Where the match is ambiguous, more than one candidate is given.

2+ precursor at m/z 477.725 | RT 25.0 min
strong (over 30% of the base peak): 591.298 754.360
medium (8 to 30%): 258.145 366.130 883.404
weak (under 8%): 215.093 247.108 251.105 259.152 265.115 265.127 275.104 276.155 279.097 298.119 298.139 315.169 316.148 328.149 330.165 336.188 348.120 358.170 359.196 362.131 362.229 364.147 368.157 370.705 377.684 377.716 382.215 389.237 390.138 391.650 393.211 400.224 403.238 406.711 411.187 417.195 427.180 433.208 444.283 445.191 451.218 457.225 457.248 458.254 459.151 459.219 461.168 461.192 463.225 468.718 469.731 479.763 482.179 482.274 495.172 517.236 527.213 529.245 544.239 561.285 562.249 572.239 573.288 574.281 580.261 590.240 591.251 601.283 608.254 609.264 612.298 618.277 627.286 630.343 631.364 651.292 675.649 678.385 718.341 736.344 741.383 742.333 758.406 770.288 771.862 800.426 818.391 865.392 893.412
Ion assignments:
276.155 → y2+
389.237 → y3+
591.298 → y5+
754.360 → y6+
377.684 → y6++
883.404 → y7+
364.147 → b3+
258.145 → y2-H2O+
573.288 → y5-H2O+
736.344 → y6-H2O+
865.392 → y7-H2O+
461.168 → b4-H2O+
468.718 → prec-H2O++
279.097 → int. YD
298.139 → int. DSL-H2O
316.148 → int. DSL
330.165 → int. SLE
348.120 → int. YDS-H2O
366.130 → int. YDS
445.191 → int. DSLE
495.172 → int. EYDS
Call: AEYDSLEK
Estimated probability: 99%
Mods: none | Molecular formula: C41H63N9O17 | Matched intensity: 65% | Backbone bonds with an ion: 5 of 7 | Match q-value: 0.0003 | Order not fixed by the main ion series: D4-S5, E7-K8

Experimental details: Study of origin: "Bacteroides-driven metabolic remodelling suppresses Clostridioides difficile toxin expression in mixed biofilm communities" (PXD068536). Species of origin: Phocaeicola dorei CL02T00C15. Experimental condition: strain: CL02T00C15; medium: SAB+ broth. The sample was digested using trypsin. MS/MS acquired on timsTOF Pro.